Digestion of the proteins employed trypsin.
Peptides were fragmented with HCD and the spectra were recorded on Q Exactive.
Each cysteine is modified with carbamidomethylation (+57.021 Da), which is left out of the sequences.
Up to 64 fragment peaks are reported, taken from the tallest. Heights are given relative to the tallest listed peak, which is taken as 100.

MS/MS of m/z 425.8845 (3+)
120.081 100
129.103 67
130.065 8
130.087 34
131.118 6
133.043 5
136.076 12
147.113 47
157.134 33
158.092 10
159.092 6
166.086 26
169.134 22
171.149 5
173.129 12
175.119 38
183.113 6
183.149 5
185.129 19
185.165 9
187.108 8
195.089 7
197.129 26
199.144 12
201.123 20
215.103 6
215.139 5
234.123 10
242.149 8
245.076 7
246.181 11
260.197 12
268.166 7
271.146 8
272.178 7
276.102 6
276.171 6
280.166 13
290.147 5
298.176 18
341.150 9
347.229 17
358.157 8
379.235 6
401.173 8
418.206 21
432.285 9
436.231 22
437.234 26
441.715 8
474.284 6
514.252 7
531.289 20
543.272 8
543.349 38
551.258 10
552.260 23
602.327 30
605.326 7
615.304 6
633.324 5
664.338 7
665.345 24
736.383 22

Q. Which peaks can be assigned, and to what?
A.
- 175.12: y1 +R
- 290.15: y2 +D
- 418.21: y3 +Q
- 531.29: y4 +L
- 602.33: y5 +A
- 215.10: b2 +VD
- 158.09: y1-NH3
- 187.11: a2

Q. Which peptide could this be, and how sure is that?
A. VDSMGAIALQDR
Est. probability: 0.99

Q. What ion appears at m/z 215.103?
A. The ion b2 gives the peak at m/z 215.103; it corresponds to the first 2 residues (VD), charge 1+.